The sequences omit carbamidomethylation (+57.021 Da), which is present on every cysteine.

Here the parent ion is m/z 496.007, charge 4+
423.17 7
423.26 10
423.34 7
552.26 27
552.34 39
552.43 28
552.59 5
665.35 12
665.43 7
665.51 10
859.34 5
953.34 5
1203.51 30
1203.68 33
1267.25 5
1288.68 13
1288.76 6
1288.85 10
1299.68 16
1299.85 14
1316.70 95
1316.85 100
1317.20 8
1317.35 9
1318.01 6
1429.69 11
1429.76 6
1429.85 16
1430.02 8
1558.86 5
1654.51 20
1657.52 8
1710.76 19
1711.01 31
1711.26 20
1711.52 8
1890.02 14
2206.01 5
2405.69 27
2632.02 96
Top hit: unassigned
Neutral mass: 1979.999 Da

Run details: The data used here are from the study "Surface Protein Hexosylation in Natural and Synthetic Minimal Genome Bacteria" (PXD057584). The study's record names Mycoplasmoides genitalium G37 and Mycoplasma mycoides subsp. capri str. GM12. Conditions of this sample: strain: JCVI-Syn3A; material: membrane-enriched cell fraction; genotype: synthetic minimal genome; medium: SP4 medium with 3 mg/mL maltose; time: stationary phase; extract: trypsin/Lys-C digest, C18 cleanup. Digested with trypsin. Which instrument? LTQ Orbitrap Velos Pro. Fragment m/z values are accurate only to about 0.5.